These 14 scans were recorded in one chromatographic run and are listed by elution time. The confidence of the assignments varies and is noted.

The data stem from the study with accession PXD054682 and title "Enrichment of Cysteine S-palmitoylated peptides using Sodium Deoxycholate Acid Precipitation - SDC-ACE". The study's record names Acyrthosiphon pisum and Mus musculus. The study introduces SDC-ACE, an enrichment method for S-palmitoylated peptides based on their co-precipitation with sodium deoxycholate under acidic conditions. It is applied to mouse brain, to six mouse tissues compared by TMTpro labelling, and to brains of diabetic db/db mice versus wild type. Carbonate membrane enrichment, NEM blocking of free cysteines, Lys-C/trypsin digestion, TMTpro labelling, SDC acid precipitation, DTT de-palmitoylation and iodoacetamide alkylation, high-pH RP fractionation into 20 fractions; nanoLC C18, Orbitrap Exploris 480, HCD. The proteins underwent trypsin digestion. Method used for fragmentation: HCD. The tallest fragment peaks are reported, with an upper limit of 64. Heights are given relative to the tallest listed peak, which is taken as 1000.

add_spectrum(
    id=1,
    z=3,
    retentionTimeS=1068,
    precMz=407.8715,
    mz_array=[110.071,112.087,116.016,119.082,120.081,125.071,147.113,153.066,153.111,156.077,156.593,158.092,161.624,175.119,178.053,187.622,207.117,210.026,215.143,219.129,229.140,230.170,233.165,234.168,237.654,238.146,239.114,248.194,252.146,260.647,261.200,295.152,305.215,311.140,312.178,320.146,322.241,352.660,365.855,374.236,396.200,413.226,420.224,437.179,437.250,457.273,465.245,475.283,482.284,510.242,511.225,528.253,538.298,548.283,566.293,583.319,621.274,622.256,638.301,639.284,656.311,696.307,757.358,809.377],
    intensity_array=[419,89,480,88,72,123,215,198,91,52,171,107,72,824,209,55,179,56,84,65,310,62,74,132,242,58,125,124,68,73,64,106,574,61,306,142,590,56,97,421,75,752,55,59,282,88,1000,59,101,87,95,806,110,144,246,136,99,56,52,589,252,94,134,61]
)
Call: [TMTpro]-C[Carbamidomethyl]TQDTHR
How sure: high
Identified fragments:
imm(H)	110.071
imm(R-17)	112.087
y2^2	156.593
y1-17	158.092
y1	175.119
y3^2	207.117
TH internal	239.114
y2-17	295.152
tag ion	305.215
y2	312.178
y5-17^2	320.146
y3-17	396.200
y3	413.226
a1	437.250
b1	465.245
y4-18	510.242
y4-17	511.225
y4	528.253
a2	538.298
b2-18	548.283
b2	566.293
y5-18	638.301
y5-17	639.284
y5	656.311
y6	757.358
b4	809.377

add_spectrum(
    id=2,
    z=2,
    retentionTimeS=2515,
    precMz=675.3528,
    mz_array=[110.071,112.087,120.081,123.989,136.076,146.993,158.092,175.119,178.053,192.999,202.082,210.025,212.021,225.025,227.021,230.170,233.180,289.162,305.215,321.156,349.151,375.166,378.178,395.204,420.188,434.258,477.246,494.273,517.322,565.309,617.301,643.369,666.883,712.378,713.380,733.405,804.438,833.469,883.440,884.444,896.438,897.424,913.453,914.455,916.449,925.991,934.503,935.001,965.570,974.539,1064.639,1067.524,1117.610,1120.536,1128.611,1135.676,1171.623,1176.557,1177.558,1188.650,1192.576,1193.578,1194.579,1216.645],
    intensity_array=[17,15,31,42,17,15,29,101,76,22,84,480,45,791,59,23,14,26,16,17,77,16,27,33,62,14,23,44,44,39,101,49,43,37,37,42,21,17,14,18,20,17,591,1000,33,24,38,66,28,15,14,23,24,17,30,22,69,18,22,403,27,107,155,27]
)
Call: [TMTpro]-EAIDAAGEGGR
How sure: fairly high
Identified fragments:
imm(R-17)	112.087
y1-17	158.092
y1	175.119
y3	289.162
tag ion	305.215
b1	434.258
y7	617.301
b4	733.405
b5	804.438
y10	916.449

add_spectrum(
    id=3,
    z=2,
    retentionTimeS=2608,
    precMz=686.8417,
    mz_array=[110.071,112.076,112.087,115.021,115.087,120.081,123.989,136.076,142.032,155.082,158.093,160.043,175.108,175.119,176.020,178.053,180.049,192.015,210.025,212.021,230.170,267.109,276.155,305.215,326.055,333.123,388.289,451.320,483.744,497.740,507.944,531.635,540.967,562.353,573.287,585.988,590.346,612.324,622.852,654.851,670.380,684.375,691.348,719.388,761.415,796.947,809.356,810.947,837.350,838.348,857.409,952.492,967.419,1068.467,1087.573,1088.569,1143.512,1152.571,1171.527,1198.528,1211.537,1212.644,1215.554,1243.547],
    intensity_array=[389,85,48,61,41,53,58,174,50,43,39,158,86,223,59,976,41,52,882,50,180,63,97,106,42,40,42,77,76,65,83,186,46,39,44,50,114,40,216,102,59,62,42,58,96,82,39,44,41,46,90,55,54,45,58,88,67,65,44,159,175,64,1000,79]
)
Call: [TMTpro]-TAC[Carbamidomethyl]YGHFGR
How sure: fairly high
Identified fragments:
imm(H)	110.071
imm(R-17)	112.087
imm(F)	120.081
imm(Y)	136.076
y1-17	158.093
y1	175.119
tag ion	305.215
b6^2	497.740
y5	573.287
b5	857.409
y8	967.419

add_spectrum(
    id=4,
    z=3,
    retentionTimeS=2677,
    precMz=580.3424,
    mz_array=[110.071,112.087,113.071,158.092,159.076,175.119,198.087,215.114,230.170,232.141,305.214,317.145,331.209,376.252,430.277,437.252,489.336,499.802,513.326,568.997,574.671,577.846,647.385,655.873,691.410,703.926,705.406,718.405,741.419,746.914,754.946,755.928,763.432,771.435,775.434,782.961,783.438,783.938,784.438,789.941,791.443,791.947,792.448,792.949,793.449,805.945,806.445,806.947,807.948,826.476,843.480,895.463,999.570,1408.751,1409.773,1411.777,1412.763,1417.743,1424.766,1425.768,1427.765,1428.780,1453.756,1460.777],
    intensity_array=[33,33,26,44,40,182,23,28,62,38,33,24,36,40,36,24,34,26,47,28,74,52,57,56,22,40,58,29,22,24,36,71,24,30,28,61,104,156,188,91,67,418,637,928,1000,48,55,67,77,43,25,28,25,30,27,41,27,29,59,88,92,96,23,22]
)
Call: [TMTpro]-AIHDK[TMTpro]EYVR
How sure: fairly high
Identified fragments:
imm(H)	110.071
imm(R-17)	112.087
y1-17	158.092
y1	175.119
tag ion	305.214
b1	376.252
y3	437.252
b2	489.336
y5^2	499.802
precursor-17^3	574.671
b4	741.419
b8^2	782.961

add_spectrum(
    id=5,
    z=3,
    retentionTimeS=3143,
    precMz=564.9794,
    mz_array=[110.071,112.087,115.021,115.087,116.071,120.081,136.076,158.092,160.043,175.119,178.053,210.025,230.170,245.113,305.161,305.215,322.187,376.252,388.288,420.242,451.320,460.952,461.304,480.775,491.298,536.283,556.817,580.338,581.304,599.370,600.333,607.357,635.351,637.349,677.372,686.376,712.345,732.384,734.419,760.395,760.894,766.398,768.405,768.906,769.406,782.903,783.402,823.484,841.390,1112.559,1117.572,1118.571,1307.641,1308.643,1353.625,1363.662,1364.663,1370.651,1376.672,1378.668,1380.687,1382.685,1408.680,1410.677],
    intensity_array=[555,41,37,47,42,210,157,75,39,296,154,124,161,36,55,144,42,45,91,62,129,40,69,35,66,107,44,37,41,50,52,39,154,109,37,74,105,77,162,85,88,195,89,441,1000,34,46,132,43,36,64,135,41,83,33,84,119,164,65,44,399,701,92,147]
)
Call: [TMTpro]-DK[TMTpro]EMSATFR
How sure: high
Identified fragments:
imm(R-17)	112.087
imm(F)	120.081
y1-17	158.092
y1	175.119
y2-17	305.161
tag ion	305.215
y2	322.187
b1	420.242
b3^2	491.298
b4^2	556.817
y5	581.304
b5^2	600.333
y8^2	637.349
b7-18^2	677.372
b7^2	686.376
y6	712.345
y7	841.390

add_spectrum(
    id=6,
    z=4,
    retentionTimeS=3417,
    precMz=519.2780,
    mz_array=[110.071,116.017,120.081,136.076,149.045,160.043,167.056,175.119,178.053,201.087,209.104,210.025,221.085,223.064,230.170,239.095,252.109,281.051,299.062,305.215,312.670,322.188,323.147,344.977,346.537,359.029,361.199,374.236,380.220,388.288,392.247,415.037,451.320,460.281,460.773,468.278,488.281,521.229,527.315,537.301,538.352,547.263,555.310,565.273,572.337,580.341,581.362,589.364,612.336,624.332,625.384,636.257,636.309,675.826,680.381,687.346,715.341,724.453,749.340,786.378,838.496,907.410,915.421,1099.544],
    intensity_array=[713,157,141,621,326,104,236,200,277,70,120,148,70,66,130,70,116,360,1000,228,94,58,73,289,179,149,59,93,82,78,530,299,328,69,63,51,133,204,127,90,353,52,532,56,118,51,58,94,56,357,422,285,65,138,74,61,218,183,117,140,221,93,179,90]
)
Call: [TMTpro]-SYC[Carbamidomethyl]AEIAHNVSSK[TMTpro]
How sure: high
Identified fragments:
imm(H)	110.071
imm(Y)	136.076
AE internal	201.087
AH internal	209.104
HN internal	252.109
tag ion	305.215
IAH internal	322.188
AHN internal	323.147
b1	392.247
y1	451.320
y6^2	488.281
a2	527.315
b2-18	537.301
y2	538.352
b2	555.310
y8^2	580.341
y3	625.384
b9^2	675.826
y10^2	680.381
a3	687.346
b3	715.341
y4	724.453
b4	786.378
y5	838.496
b5	915.421
b7	1099.544

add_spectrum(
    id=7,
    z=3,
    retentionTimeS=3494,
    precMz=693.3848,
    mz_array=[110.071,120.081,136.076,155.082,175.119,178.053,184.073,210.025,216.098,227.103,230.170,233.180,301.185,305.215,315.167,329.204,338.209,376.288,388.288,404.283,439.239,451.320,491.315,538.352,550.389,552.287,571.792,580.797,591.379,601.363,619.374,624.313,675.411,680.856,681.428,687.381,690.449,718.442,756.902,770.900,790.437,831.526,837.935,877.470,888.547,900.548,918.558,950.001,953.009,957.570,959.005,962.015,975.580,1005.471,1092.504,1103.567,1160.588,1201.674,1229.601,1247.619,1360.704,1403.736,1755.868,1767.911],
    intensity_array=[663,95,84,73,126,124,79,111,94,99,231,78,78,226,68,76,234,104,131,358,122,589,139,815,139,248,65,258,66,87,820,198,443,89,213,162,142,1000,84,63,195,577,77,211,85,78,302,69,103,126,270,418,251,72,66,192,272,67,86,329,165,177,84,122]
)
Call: [TMTpro]-VSQVLSGPESDHSK[TMTpro]
How sure: high
Identified fragments:
imm(H)	110.071
GP internal	155.082
SQ internal	216.098
PE internal	227.103
tag ion	305.215
SQV internal	315.167
y3-18^2	329.204
y3^2	338.209
a1	376.288
b1	404.283
y5^2	439.239
y1	451.320
b2	491.315
y2	538.352
y7^2	552.287
y8-18^2	571.792
y8^2	580.797
a3	591.379
b3-18	601.363
b3	619.374
y9^2	624.313
y3	675.411
y10^2	680.856
precursor-18^3	687.381
a4	690.449
b4	718.442
b12^2	770.900
y4	790.437
b5	831.526
y13^2	837.935
y5	877.470
b6-18	900.548
b6	918.558
b7-18	957.570
b7	975.580
y7	1103.567
y8	1160.588
b9	1201.674
y9-18	1229.601
y9	1247.619
y10	1360.704
b11	1403.736

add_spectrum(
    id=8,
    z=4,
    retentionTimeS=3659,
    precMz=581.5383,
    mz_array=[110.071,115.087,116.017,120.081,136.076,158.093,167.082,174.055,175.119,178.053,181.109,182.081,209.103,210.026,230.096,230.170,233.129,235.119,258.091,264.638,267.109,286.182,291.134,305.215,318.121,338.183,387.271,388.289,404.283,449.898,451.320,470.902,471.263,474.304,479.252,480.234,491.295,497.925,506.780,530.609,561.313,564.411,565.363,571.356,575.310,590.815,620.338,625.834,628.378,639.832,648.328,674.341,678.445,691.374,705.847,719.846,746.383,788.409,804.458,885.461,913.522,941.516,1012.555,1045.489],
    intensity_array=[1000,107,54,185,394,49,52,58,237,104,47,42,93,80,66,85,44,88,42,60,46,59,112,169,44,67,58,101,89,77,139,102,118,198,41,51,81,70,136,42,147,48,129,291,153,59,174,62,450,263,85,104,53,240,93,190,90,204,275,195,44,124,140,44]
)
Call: [TMTpro]-WEALHAHEC[Carbamidomethyl]PC[Carbamidomethyl]GPSLVR
How sure: fairly high
Identified fragments:
imm(H)	110.071
y1-17	158.093
y1	175.119
HA-28 internal	181.109
HA internal	209.103
C[Carbamidomethyl]P-28 internal	230.096
C[Carbamidomethyl]P internal	258.091
HE internal	267.109
y5^2	286.182
tag ion	305.215
y3	387.271
b5^2	471.263
y4	474.304
b9^3	480.234
b1	491.295
b6^2	506.780
y5	571.356
b7^2	575.310
b2	620.338
y6	628.378
b8^2	639.832
b3	691.374
b9^2	719.846
y7	788.409
b4	804.458
y8	885.461
a5	913.522
b5	941.516
b6	1012.555
y9	1045.489

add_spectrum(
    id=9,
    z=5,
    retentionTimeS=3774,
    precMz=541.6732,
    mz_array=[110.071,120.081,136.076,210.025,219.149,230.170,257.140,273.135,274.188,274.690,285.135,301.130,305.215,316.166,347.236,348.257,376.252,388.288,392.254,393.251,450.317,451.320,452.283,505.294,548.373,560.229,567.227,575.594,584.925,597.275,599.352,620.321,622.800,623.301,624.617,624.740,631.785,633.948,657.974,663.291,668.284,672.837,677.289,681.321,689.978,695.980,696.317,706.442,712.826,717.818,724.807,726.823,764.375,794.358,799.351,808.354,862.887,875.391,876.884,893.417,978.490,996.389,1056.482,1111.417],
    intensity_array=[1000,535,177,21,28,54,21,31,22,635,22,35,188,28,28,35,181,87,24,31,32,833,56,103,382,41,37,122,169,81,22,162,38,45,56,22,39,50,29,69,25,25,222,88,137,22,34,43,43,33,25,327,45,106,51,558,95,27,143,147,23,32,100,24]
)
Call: [TMTpro]-AEDSGEYHC[Carbamidomethyl]VYHFVSAPK[TMTpro]
How sure: high
Identified fragments:
imm(H)	110.071
imm(F)	120.081
imm(Y)	136.076
HF-28 internal	257.140
YH-28 internal	273.135
y2^2	274.690
HF internal	285.135
YH internal	301.130
tag ion	305.215
a1	348.257
b1	376.252
y1	451.320
b2	505.294
y2	548.373
YHC[Carbamidomethyl]V internal	560.229
b12^3	584.925
b8^2	597.275
b3	620.321
b13^3	633.948
b9-18^2	668.284
b9^2	677.289
b15^3	695.980
b15^3 isotope	696.317
y4	706.442
b10-18^2	717.818
b10^2	726.823
b5	764.375
b11-18^2	799.351
b11^2	808.354
b12^2	876.884
b6	893.417
b7	1056.482

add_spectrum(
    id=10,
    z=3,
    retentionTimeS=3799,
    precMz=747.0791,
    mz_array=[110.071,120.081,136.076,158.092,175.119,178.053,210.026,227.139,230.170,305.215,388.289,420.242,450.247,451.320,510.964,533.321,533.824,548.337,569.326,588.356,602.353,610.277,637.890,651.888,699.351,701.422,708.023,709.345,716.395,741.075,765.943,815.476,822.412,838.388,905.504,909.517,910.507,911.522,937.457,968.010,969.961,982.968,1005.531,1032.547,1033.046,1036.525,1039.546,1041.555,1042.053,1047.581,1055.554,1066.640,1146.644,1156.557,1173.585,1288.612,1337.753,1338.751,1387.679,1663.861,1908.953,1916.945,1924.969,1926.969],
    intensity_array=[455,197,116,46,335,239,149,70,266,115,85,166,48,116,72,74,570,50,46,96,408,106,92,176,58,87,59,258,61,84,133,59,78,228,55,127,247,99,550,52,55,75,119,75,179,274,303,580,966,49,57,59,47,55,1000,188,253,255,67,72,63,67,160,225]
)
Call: [TMTpro]-DK[TMTpro]VDHVVEVC[Carbamidomethyl]FQR
How sure: high
Identified fragments:
imm(H)	110.071
imm(F)	120.081
y1-17	158.092
y1	175.119
tag ion	305.215
b1	420.242
y3	450.247
b4^2	533.824
b5^2	602.353
y4	610.277
b6^2	651.888
b7^2	701.422
y5	709.345
precursor-18^3	741.075
b8^2	765.943
b9^2	815.476
y6	838.388
y7	937.457
y8	1036.525
b4	1066.640
y9-17	1156.557
y9	1173.585
y10	1288.612
y11	1387.679

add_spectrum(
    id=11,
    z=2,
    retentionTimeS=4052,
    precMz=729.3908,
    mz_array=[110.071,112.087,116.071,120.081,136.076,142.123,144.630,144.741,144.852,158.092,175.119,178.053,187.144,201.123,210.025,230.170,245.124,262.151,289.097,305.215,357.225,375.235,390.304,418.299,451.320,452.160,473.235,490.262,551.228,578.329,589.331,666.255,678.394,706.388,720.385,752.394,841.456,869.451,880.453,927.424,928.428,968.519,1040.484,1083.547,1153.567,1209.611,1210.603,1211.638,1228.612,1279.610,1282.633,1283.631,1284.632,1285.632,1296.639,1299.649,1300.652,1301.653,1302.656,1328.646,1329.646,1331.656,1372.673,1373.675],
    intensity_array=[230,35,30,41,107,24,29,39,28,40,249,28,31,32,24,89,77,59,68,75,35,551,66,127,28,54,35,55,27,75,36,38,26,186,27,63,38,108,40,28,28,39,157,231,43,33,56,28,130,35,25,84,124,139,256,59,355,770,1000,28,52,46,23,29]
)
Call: [TMTpro]-LC[Carbamidomethyl]QYVDISR
How sure: high
Identified fragments:
imm(R-17)	112.087
imm(Y)	136.076
y1-17	158.092
y1	175.119
y2-17	245.124
y2	262.151
tag ion	305.215
y3-18	357.225
y3	375.235
a1	390.304
b1	418.299
C[Carbamidomethyl]QY internal	452.160
y4-17	473.235
y4	490.262
C[Carbamidomethyl]QYV internal	551.228
b2	578.329
y5	589.331
a3	678.394
b3	706.388
precursor-18^2	720.385
y6	752.394
a4	841.456
b4	869.451
y7	880.453
b5	968.519
y8	1040.484
b6	1083.547

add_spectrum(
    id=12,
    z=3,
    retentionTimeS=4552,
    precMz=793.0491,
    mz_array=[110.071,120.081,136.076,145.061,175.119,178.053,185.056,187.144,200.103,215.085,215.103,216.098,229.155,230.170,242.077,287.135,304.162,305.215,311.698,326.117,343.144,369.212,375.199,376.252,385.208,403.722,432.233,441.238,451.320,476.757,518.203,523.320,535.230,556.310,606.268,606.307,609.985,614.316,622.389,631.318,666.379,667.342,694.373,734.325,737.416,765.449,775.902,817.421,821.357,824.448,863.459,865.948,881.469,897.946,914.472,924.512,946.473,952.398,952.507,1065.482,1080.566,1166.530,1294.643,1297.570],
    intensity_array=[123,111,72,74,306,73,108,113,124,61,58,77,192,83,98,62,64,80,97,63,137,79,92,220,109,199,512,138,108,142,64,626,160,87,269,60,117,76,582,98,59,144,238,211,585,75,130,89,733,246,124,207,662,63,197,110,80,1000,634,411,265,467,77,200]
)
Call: [TMTpro]-AFVDSGAQMTIMSQAC[Carbamidomethyl]AER
How sure: high
Identified fragments:
imm(F)	120.081
SG internal	145.061
y1	175.119
AQ internal	200.103
VD internal	215.103
SQ internal	216.098
y2-17	287.135
y2	304.162
tag ion	305.215
y3	375.199
b1	376.252
y4-17	518.203
b2	523.320
y4	535.230
y5	606.268
b3	622.389
y6	734.325
b4	737.416
y7	821.357
b5	824.448
b6-18	863.459
b6	881.469
a7	924.512
y8	952.398
b7	952.507
y9	1065.482
b8	1080.566
y10	1166.530
b10-18	1294.643
y11	1297.570

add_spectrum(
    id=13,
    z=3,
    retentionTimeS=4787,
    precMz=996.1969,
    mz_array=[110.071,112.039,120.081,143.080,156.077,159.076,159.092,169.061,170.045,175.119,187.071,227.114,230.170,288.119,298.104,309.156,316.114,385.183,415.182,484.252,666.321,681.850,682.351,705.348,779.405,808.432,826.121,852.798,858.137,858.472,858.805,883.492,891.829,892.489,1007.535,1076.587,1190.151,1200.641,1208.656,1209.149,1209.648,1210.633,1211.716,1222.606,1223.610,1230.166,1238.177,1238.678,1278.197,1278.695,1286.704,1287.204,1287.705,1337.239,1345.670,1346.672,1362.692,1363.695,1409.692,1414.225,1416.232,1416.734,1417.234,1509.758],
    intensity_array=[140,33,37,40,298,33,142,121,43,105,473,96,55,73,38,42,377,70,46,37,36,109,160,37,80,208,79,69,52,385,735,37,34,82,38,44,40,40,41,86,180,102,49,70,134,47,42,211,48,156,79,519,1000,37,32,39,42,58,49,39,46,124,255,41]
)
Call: [Acetyl]-SGEVPPNINIK[TMTpro]EPRWDQSTFIGR
How sure: fairly high
Identified fragments:
imm(F)	120.081
a2	159.076
imm(W)	159.092
b2-18	169.061
y1	175.119
b2	187.071
a3	288.119
b3-18	298.104
PPN internal	309.156
b3	316.114
b4	415.182
y11^2	681.850
y11^2 isotope	682.351
y7	808.432
y18^2	1238.177
y19-17^2	1278.197
y19^2	1286.704
y11-17	1345.670
y11-17 isotope	1346.672
y11	1362.692
y11 isotope	1363.695

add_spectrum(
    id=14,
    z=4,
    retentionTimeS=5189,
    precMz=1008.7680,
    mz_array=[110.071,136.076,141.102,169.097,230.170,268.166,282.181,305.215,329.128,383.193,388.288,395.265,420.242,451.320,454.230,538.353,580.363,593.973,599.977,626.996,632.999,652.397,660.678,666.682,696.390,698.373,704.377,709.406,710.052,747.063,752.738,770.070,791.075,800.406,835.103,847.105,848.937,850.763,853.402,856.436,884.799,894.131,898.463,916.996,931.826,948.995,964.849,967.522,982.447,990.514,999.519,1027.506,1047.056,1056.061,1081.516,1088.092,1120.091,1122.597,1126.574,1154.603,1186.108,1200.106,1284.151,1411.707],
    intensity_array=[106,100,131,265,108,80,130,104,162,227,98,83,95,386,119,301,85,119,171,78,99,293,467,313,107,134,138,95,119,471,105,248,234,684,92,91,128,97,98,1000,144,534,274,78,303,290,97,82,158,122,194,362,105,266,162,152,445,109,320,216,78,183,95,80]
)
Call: [TMTpro]-DIYYNNMEEIC[Carbamidomethyl]GGEK[TMTpro]PYLSPDILEEK[TMTpro]
How sure: low
Identified fragments:
imm(Y)	136.076
tag ion	305.215
b1	420.242
y1	451.320
y2	580.363
b3	696.390
y3	709.406